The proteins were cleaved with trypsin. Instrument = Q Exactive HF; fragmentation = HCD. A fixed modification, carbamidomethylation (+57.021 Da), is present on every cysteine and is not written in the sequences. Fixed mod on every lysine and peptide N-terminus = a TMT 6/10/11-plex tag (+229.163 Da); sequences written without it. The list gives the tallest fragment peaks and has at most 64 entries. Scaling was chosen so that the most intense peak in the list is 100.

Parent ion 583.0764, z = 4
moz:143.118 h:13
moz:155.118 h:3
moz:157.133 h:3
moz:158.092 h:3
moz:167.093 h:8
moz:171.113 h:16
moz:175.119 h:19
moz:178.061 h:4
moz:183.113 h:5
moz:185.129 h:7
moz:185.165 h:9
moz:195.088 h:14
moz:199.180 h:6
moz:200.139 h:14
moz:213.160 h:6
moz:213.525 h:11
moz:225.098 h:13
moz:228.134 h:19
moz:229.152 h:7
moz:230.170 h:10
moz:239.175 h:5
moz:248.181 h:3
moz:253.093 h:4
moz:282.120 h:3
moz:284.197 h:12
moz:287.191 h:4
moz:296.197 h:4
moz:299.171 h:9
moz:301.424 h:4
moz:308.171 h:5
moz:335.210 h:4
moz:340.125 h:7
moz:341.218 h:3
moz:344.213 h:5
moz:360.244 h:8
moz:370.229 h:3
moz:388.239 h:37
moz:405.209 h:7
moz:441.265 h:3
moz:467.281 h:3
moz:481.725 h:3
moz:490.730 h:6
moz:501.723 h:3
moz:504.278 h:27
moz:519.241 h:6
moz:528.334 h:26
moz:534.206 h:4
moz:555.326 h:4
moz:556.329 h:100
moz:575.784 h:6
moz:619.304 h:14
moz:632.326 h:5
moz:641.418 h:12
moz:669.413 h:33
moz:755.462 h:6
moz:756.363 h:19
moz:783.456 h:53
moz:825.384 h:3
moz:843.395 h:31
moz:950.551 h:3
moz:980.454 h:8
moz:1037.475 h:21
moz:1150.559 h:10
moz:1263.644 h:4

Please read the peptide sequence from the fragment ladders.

Precursor m/z 583.0764 at 4+ works out to 2328.276 Da neutral mass.

y ions, from the C-terminus, starting at water plus a proton (19.018):
y1 175.119: +156.101 = R
y3 405.209: +230.090 = a gap (could be E + T, or M + V, in either order)
y4 504.278: +99.069 = V
y5 619.304: +115.026 = D
y6 756.363: +137.059 = H
y7 843.395: +87.032 = S
y8 980.454: +137.059 = H
y9 1037.475: +57.021 = G
y10 1150.559: +113.084 = L/I
y11 1263.644: +113.085 = L/I
Step from the last y ion to MH+: 1065.64 = residues not identified by this step

The b-ion series, read from the N-terminus, with a start of 1.007 (one proton):
b1 287.191: +286.184 = G with the terminal +229.16
b2 388.239: +101.048 = T
b4 556.329: +168.090 = a gap (could be A + P, in either order)
b5 669.413: +113.084 = L/I
b6 783.456: +114.043 = N

Joining the ladders at b 783.456 and y 1263.644: 283.19 = residues not identified by this step

These singly charged ions give only part of the sequence: GT{168.090}LN{283.19}LLGHSHDV{230.090}R. L is written for L/I.

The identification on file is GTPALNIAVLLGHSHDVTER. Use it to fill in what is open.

168.090 = PA (calculated 168.090)
283.19 = IAV (calculated 283.190)
230.090 = TE (calculated 230.090)
Calculated mass 2328.275 Da; observed 2328.276 Da.

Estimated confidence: confident, 99%
Annotated peaks:
- internal AV-28, 143.118
- internal AL-28, 157.133
- y(1)-17, 158.092
- internal GH-28, 167.093
- internal AV, 171.113
- y(1), 175.119
- internal AL, 185.129
- internal VL-28, 185.165
- internal GH, 195.088
- internal LN-28, 200.139
- internal VL, 213.160
- internal HS, 225.098
- internal LN, 228.134
- cleaved tag, 230.170
- internal HD, 253.093
- internal GHS, 282.120
- internal IAV, 284.197
- b(1), 287.191
- internal ALN, 299.171
- internal LGH, 308.171
- internal SHD, 340.125
- internal LNI, 341.218
- a(2), 360.244
- b(2)-18, 370.229
- b(2), 388.239
- y(3), 405.209
- b(3)-18, 467.281
- y(8)-18^2, 481.725
- y(8)^2, 490.730
- y(4), 504.278
- y(9)^2, 519.241
- a(4), 528.334
- b(4), 556.329
- y(10)^2, 575.784
- y(5), 619.304
- y(11)^2, 632.326
- a(5), 641.418
- b(5), 669.413
- a(6), 755.462
- y(6), 756.363
- b(6), 783.456
- y(7)-18, 825.384
- y(7), 843.395
- b(8)-17, 950.551
- y(8), 980.454
- y(9), 1037.475
- y(10), 1150.559
- y(11), 1263.644